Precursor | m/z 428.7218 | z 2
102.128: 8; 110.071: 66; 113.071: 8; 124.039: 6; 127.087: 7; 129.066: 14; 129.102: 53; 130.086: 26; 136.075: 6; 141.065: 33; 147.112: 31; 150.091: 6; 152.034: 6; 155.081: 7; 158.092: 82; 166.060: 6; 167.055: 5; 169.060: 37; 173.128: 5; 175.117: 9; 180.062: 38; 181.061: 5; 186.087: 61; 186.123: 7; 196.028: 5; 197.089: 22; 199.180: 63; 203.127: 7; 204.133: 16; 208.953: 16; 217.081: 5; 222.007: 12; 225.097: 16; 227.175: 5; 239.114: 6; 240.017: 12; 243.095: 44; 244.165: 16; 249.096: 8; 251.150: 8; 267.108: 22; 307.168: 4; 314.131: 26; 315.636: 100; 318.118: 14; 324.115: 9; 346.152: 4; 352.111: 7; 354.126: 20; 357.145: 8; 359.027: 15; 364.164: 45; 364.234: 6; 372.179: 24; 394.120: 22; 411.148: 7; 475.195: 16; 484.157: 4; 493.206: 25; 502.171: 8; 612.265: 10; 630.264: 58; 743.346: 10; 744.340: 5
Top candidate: IIHEC(+57.02)GK [near certain, 99%]
Precursor mass error: +2.1 ppm | Explained intensity: 44% | Measured neutral mass: 855.429 Da
Assigned peaks: y_5²⁺ at 315.636 | imm H at 110.071 | a_2 at 199.180 | y_5 at 630.264 | y_1-H2O at 129.102 | y_3 at 364.164 | y_1 at 147.112 | y_1-NH3 at 130.086 | y_4 at 493.206 | y_6²⁺ at 372.179 | y_4-H2O at 475.195 | y_2 at 204.133 | y_6 at 743.346 | y_2-H2O at 186.123 | b_3 at 364.234 | b_2 at 227.175 | int. HEC(+57.02)G at 484.157 | y_3-H2O at 346.152

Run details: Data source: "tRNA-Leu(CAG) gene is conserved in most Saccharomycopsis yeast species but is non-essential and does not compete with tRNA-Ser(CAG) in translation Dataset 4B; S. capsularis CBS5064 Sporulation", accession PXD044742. Sampled organism(s): Saccharomycopsis capsularis. Conditions of this sample: strain: CBS 5064; material: cells; treatment: sporulation conditions; medium: YM agar; time: 24 days at 25 °C. Protein digestion was performed with trypsin. Acquired on Q Exactive with HCD.